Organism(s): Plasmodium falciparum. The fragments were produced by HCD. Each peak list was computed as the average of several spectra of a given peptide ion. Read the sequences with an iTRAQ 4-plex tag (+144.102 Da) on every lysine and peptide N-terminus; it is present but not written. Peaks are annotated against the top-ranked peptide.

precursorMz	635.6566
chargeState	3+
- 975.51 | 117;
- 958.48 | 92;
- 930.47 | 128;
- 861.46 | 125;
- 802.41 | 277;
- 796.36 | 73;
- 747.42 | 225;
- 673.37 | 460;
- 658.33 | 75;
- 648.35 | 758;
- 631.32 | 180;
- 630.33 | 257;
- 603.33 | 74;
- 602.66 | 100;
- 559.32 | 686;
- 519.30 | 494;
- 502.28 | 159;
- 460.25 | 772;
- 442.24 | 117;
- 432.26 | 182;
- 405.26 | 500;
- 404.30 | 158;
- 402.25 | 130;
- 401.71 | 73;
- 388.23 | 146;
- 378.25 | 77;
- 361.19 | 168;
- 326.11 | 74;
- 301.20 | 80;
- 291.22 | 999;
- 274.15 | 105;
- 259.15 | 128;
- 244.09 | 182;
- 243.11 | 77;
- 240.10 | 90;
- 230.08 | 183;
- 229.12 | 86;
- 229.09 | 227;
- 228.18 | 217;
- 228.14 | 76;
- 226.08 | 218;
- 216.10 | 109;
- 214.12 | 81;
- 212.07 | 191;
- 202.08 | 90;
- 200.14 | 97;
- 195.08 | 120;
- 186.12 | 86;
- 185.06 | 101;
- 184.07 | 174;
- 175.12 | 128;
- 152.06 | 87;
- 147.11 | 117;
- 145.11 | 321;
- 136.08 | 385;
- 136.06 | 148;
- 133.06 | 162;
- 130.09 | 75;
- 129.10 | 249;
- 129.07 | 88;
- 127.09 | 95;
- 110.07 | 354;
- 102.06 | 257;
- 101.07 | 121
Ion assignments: y1 at 291.22 | y2 at 405.26 | y3 at 519.30 | y4 at 648.35 | y5 at 747.42 | y6 at 861.46 | y7 at 975.51 | b1 at 274.15 | b2 at 361.19 | b3 at 460.25 | b4 at 559.32 | b5 at 673.37 | b6 at 802.41 | b7 at 930.47 | y2-NH3 at 388.23 | y3-NH3 at 502.28 | y4-H2O at 630.33 | y4-NH3 at 631.32 | y7-NH3 at 958.48 | b3-H2O at 442.24 | a3 at 432.26 | int(VN-CO) at 186.12 | int(VN) at 214.12 | int(NE-CO) at 216.10 | int(NE-H2O) at 226.08 | int(NN) at 229.09 | int(VE) at 229.12 | int(QN) at 243.11 | int(NE) at 244.09 | imm. Q at 101.07 | imm. E at 102.06 | tag ion at 145.11
First choice: ESVVNEQNNVENNK (99%)
Modifications: only the fixed ones
Order not fixed by the main ion series: none